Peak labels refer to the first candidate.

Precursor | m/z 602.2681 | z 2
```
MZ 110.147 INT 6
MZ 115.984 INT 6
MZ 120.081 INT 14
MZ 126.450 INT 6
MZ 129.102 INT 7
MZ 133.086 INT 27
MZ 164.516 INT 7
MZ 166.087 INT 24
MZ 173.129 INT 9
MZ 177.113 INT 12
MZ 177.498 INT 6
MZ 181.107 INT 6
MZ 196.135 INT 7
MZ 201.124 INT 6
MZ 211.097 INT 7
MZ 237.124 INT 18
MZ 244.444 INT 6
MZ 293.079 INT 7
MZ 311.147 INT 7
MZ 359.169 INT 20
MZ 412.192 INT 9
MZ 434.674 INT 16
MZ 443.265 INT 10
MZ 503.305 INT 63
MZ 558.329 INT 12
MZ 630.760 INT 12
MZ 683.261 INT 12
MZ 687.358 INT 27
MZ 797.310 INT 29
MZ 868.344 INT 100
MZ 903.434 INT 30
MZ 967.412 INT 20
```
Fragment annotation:
y1 166.09
y2 237.12
b6 683.26
b7 797.31
b8 868.34
b8++ 434.67
b9 967.41
F immonium 120.08
Best candidate: SHEDDVNAVAF (0.99)
PTMs: none
Molecular formula: C51H74N14O20
Monoisotopic mass: 1202.5204 Da
Error: +1.1 ppm
Cleavages seen: 5 of 10
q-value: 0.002
Source protein: DDB1- and CUL4-associated factor 11 (DCAF11, Q8TEB1)
Species: Homo sapiens
Precursor neutral mass: 1202.522 Da

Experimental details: This one is from Homo sapiens. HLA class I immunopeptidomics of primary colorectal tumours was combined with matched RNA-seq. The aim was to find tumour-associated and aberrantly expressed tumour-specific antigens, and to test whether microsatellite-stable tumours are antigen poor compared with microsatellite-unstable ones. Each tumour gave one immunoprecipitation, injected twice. These are peptides measured without any protease digest. Spectra from Orbitrap Ascend.